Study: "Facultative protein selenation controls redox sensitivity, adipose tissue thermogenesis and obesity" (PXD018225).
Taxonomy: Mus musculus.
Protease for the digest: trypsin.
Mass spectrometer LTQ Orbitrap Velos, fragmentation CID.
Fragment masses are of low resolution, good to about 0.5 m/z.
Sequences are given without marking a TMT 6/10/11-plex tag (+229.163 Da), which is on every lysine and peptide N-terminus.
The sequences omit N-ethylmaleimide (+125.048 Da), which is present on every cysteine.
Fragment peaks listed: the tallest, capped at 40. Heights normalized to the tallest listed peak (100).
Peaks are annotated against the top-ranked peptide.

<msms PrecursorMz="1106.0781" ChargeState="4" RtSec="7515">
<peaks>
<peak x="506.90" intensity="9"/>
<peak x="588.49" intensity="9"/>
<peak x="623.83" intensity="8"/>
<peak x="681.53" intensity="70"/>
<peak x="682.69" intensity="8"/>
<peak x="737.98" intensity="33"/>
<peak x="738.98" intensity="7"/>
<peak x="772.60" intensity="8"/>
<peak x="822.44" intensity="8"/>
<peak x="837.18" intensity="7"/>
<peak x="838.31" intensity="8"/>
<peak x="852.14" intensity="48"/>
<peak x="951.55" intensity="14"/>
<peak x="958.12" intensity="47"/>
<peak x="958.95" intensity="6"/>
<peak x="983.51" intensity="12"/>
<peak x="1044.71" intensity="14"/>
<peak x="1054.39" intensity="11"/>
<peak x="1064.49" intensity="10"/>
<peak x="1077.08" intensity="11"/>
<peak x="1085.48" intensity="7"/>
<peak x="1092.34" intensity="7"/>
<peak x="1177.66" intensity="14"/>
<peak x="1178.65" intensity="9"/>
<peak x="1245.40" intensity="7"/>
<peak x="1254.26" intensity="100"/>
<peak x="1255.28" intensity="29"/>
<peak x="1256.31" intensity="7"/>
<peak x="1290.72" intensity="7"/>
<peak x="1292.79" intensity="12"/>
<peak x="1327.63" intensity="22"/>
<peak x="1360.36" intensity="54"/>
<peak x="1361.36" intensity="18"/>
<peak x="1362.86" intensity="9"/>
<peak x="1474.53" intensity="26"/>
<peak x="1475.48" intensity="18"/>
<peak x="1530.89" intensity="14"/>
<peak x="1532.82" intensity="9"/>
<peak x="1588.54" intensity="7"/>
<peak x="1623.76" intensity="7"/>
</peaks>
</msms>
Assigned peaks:
  822.44 y7+
  951.55 y8+
  1064.49 y9+
  1177.66 y10+
  1290.72 y11+
  1532.82 y13+
  1254.26 y22++
  1360.36 y24++
  983.51 y25+++
  1530.89 y26++
  1588.54 y27++
  1623.76 y28++
  506.90 b5++
  588.49 b6++
  623.83 b7++
  681.53 b8++
  737.98 b9++
  852.14 b10++
  958.12 b12++
  1085.48 b15++
  1292.79 b18++
  1327.63 b30+++
  1362.86 b20-H2O++
  1474.53 y25++ or b9+
  1178.65 y10+ iso1
Best match: KSPLQYADICPDPSASCVTGFNQILLESHRPVQV
How sure: highly likely, 90%
Chemical formula: C191[13C]8H312N48[15N]2O59S2
Calculated monoisotopic mass: 4420.2601 Da
Precursor error: +5.2 ppm
Explained intensity: 77%
Bonds covered: 16 of 33
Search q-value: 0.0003
Protein: Unconventional myosin-XIX (Myo19, Q5SV80)
Protein positions: 930-963
Protein's organism: Mus musculus
Observed mass: 4420.283 Da
Order not fixed by the main ion series: K1-Q5, P11-D12, P13-A15, S16-V18, T19-F21, N22-Q23, S28-R30, P31-V34